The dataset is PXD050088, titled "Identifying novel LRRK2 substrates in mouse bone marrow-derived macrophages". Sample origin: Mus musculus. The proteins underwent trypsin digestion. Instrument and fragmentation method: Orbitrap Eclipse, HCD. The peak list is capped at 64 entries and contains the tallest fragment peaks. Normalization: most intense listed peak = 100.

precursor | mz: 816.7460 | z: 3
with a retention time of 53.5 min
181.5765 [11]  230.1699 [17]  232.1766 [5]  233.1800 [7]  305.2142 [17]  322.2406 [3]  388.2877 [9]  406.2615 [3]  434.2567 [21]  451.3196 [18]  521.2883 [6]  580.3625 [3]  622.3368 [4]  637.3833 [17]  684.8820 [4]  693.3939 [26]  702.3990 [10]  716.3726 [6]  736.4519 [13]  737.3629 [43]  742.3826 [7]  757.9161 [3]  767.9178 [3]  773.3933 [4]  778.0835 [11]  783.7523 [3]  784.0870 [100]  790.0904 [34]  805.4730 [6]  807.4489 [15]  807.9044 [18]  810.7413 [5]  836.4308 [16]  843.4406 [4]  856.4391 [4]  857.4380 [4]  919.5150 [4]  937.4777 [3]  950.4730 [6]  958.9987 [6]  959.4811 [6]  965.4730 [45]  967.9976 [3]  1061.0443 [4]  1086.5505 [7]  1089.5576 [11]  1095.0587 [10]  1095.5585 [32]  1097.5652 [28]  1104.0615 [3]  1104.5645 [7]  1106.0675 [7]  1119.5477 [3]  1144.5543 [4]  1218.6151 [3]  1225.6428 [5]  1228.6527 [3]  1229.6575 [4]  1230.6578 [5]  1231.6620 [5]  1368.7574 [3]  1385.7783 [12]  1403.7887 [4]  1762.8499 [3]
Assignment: [TMTpro]-ESTDVEPGVGRNS[Phospho]VGEK[TMTpro]
Match confidence: very strong
Could also be: none close
Modifications: a TMTpro tag on the N-terminus, phosphorylation on S13 and a TMTpro tag on K17
Formula: C87[13C]14H169N24[15N]4O39P
Error: -1.2 ppm
Bond coverage: 14 of 16
Observed mass: 2447.216 Da
Residues the ladder does not order: P7-G8, G10-R11
Assignments: prec-H3PO4³⁺ at 784.0870, b6 at 965.4730, b4 at 737.3629, y11-H3PO4²⁺ at 693.3939, b1 at 434.2567, b13-H3PO4²⁺ at 807.9044, y1 at 451.3196, intact tag at 305.2142, y3 at 637.3833, b5 at 836.4308, y13-H3PO4²⁺ at 807.4489, y4 at 736.4519, y11-H3PO4 at 1385.7783, y11²⁺ at 742.3826, y5-H3PO4 at 805.4730, y16-H3PO4²⁺ at 958.9987, b11²⁺ at 716.3726, b2 at 521.2883, b16-H3PO4²⁺ at 950.4730, prec-H2O³⁺ at 810.7413, b14-H3PO4²⁺ at 857.4380, b3 at 622.3368, y13²⁺ at 856.4391, y6-H3PO4 at 919.5150, b12²⁺ at 773.3933, a6 at 937.4777, a1 at 406.2615, y12-H3PO4²⁺ at 757.9161, b8 at 1119.5477, b9 at 1218.6151, y2 at 580.3625